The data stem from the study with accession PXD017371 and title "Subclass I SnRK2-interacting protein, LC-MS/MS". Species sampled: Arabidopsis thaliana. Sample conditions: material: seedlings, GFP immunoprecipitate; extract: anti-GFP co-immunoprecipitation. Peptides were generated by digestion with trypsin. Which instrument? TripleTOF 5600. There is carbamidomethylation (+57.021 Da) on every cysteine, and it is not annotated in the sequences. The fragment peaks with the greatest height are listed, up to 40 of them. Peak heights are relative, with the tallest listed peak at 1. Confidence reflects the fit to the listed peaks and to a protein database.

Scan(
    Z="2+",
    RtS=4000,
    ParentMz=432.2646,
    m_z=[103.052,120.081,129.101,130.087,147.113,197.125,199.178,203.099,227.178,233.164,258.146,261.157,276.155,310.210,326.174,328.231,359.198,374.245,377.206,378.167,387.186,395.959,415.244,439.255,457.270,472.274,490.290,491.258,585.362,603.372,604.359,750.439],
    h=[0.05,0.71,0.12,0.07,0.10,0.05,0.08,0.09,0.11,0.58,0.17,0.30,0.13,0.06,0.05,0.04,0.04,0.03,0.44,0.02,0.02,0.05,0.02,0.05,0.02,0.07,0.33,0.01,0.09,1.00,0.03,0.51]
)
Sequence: LFLLTEK (0.99)
PTMs: none
Calculated mass: 862.5164 Da
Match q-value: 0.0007
Peaks accounted for: {"y1": 147.11, "y2": 276.16, "y3": 377.21, "y4": 490.29, "y5": 603.37, "y6": 750.44, "b2": 261.16, "b3": 374.25, "y1-18": 129.10, "y1-17": 130.09, "y2-18": 258.15, "y3-18": 359.20, "y4-18": 472.27, "y5-18": 585.36, "a2": 233.16, "Imm-F": 120.08}